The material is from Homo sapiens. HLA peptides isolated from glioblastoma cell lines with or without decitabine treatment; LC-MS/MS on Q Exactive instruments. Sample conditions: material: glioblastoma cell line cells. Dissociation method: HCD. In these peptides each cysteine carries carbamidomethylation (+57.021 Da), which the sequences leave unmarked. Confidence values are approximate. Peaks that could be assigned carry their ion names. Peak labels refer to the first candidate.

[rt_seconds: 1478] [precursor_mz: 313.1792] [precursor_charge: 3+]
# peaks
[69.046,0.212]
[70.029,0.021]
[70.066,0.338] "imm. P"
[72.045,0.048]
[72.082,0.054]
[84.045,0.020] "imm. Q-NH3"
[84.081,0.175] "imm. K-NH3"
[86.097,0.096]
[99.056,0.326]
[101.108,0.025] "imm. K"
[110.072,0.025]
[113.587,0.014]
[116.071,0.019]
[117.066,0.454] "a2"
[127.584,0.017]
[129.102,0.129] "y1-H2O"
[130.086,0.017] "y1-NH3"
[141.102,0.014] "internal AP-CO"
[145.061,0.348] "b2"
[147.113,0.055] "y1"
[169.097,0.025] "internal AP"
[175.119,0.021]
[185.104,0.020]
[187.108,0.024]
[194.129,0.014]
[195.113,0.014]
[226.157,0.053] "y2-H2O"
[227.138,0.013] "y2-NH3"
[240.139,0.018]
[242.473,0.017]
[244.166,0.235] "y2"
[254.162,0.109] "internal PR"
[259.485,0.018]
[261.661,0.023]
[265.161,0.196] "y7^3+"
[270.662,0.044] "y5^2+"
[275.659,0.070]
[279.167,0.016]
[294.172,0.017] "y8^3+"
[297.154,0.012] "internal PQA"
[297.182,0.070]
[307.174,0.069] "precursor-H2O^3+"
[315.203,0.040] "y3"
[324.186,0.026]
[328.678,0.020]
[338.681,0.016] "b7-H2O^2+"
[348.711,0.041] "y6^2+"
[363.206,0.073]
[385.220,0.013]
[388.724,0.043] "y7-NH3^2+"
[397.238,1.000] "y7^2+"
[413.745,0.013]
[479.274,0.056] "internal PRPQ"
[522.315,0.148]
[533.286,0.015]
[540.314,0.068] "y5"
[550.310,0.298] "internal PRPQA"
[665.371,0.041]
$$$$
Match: GSPRPQAPK
Confidence: 99%
Mods: none | Theoretical neutral mass: 936.5141 Da | Precursor mass error: +1.8 ppm | From protein: Nucleolar and coiled-body phosphoprotein 1 (NOLC1, Q14978) | Species: Homo sapiens | Neutral mass: 936.516 Da